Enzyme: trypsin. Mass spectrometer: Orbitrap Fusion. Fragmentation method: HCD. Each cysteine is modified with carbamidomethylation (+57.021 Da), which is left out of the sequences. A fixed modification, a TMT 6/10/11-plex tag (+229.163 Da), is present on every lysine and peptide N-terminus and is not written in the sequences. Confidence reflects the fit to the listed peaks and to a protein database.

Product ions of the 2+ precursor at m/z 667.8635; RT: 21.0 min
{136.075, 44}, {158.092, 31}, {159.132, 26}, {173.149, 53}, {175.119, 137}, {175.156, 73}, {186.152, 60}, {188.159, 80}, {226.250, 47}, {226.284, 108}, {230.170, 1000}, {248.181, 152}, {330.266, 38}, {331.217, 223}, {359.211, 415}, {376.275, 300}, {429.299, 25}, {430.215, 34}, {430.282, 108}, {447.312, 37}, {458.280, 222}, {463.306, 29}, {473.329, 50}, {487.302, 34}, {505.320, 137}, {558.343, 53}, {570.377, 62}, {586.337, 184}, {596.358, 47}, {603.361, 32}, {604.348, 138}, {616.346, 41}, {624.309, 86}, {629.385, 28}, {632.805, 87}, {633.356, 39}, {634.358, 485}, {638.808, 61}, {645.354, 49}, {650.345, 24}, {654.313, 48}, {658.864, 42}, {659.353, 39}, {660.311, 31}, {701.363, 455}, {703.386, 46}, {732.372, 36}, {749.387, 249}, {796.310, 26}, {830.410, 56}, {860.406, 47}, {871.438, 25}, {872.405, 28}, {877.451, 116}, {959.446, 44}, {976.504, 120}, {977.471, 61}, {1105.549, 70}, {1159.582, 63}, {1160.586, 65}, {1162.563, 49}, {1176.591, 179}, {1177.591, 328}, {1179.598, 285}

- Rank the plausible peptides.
  EVQDEEK (99%)

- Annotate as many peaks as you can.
  230.170 tag ion; 634.358 y3; 701.363 b4; 359.211 b1; 376.275 y1; 749.387 y4; 331.217 a1; 458.280 b2; 586.337 b3; 505.320 y2; 976.504 y6; 877.451 y5; 430.282 a2; 830.410 b5; 558.343 a3; 860.406 y5-NH3; 959.446 b6; 658.864 prec-H2O++; 616.346 y3-H2O; 659.353 prec-NH3++; 430.215 y5-H2O++; 487.302 y2-H2O

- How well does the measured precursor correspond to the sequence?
  With a calculated m/z of 667.8638, the error comes to -0.5 ppm.